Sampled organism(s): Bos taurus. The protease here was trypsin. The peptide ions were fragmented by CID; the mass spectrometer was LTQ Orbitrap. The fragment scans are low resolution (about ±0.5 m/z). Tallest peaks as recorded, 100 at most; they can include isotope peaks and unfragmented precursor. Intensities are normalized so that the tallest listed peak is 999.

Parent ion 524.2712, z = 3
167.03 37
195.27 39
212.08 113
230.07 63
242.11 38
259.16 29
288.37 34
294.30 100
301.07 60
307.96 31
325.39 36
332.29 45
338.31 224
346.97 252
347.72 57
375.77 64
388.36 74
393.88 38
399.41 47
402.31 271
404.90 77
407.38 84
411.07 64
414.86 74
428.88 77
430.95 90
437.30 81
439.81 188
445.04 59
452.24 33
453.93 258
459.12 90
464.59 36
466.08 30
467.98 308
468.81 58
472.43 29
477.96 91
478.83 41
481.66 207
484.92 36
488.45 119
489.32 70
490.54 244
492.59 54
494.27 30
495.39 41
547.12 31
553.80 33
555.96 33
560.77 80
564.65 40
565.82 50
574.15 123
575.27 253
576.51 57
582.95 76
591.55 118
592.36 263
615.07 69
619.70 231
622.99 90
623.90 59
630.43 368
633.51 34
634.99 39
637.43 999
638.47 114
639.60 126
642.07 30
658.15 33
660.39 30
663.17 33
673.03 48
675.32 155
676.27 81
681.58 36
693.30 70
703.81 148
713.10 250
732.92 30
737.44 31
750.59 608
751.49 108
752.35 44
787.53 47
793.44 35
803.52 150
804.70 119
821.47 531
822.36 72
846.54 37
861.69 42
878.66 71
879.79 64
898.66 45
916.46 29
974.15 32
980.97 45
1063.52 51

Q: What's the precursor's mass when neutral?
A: Taking the proton mass 1.00728 off the m/z and then multiplying by 3 gives 1569.792 Da.

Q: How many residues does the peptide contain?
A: A total of 13 residues.

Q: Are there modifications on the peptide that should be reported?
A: Yes. To report: carbamidomethylation on C2.

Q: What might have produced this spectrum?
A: FC(cam)NGLTQIETLFK (confidence 0.99)

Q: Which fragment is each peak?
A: 294.30 = y2, 338.31 = b6-H2O(2+), 402.31 = b7-H2O(2+), 407.38 = y3, 430.95 = y7-H2O(2+), 439.81 = y7(2+), 467.98 = b8(2+), 490.54 = y8(2+), 575.27 = b5-NH3 or y10(2+), 592.36 = b5, 630.43 = b11-H2O(2+), 637.43 = y5, 638.47 = y5+i, 639.60 = b11(2+), 675.32 = b6-H2O, 676.27 = b6-H2O+i, 693.30 = b6, 713.10 = b12(2+), 750.59 = y6, 751.49 = y6+i, 803.52 = b7-H2O, 821.47 = b7, 822.36 = b7+i, 878.66 = y7, 1063.52 = b9

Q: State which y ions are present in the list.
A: y2, y3, y5, y6, y7 and y8.